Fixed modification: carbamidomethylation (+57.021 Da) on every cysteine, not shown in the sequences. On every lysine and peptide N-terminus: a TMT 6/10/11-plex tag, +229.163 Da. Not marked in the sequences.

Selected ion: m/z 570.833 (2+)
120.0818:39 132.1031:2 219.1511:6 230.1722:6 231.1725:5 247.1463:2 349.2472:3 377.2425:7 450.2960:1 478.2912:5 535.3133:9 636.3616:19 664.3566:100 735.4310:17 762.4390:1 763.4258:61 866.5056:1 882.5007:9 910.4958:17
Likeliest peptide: FTGEVFVL
P(correct): 0.99
Also possible: none
Modified residues: only the fixed ones; Formula: C53[13C]4H86N9[15N]O14; Share of listed intensity explained: 99%; From protein: Elongation factor Tu (tuf, B8G1W4); Residues: 311-318; Organism: Desulfitobacterium hafniense; Order not fixed by the main ion series: none
Matched peaks: 120.08 is Imm-F, 132.10 is y1, 219.15 is int VF-CO, 230.17 is intact tag, 231.17 is y2, 247.15 is int VF, 349.25 is a1, 377.24 is b1, 450.30 is a2, 478.29 is b2, 535.31 is b3, 636.36 is a4, 664.36 is b4, 735.43 is a5, 763.43 is b5, 882.50 is a6, 910.50 is b6

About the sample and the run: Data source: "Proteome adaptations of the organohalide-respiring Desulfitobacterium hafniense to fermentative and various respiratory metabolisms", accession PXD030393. The specimen is from Desulfitobacterium hafniense DCB-2. Experimental condition: strain: DCB-2; material: cells; extract: OFF-Gel peptide fraction; fraction: 01. Protease used: trypsin. Instrument: Orbitrap Fusion Lumos; fragmentation: HCD.